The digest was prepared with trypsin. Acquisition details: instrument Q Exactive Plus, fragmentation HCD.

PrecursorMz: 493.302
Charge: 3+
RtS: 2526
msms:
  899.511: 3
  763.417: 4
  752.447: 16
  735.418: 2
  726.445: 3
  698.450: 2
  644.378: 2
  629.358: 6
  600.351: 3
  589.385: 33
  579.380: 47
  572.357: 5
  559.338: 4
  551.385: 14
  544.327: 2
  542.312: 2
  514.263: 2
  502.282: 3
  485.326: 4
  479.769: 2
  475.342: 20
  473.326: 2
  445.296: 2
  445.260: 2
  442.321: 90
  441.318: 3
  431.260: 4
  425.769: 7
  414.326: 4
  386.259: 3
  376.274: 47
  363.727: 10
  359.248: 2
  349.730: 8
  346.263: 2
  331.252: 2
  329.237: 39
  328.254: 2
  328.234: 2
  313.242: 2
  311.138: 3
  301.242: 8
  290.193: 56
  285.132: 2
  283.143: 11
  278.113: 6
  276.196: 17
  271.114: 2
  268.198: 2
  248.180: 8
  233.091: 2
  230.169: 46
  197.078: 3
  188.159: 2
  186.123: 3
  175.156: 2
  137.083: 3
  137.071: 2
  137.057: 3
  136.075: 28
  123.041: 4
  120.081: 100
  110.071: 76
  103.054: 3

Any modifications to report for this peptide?
Yes: a TMT 6/10/11-plex tag on the N-terminus and a TMT 6/10/11-plex tag on K8.

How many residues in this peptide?
It has 8 residues.

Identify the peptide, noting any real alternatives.
[+229.1629]-VLHFYNVK[+229.1629], probability 99%

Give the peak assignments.
110.071 imm(H); 120.081 imm(F); 136.075 imm(Y); 230.169 whole tag; 278.113 internal-YN; 283.143 internal-FY-CO; 285.132 internal-HF; 290.193 b3++; 301.242 a1; 311.138 internal-FY; 329.237 b1; 359.248 y1-NH3; 363.727 b4++; 376.274 y1; 414.326 a2; 442.321 b2; 445.260 b5++; 475.342 y2; 502.282 b6++; 551.385 a3; 572.357 y3-NH3; 579.380 b3; 589.385 y3; 698.450 a4; 726.445 b4; 735.418 y4-NH3; 752.447 y4; 899.511 y5

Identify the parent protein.
SEC24 homolog C, COPII coat complex component (Sec24c, G3X972), residues 557 to 564.